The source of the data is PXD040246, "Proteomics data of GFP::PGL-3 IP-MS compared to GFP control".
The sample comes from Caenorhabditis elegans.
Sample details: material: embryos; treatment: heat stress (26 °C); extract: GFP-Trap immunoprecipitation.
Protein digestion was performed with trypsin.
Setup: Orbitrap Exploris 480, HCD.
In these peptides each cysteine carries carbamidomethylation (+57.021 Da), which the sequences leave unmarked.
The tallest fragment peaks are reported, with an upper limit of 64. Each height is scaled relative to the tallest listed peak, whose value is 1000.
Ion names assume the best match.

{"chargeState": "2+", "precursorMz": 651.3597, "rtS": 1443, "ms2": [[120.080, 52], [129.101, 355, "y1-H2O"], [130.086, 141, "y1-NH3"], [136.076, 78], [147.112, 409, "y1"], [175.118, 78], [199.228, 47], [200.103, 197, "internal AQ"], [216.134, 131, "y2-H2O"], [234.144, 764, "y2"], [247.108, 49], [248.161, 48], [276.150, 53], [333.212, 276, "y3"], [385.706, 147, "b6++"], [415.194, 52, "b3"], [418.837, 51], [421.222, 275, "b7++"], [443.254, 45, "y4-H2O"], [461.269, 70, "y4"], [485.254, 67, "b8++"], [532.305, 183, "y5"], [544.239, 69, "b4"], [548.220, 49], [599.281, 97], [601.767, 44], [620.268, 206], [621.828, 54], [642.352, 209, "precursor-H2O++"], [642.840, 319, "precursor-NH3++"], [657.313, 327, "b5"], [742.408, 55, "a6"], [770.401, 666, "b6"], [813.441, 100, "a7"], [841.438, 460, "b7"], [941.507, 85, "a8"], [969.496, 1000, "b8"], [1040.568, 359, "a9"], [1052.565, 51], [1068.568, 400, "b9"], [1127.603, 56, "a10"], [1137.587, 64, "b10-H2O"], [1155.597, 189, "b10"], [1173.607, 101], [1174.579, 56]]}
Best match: REEELIAQVSK
Certainty: 0.99
Alternative assignments: nothing close
Modifications: none; Molecular formula: C55H96N16O20; Theoretical neutral mass: 1300.6987 Da; Precursor mass error: +4.7 ppm; Intensity explained: 87%; Protein's organism: Caenorhabditis elegans; Residues whose order the peaks leave open: R1-E3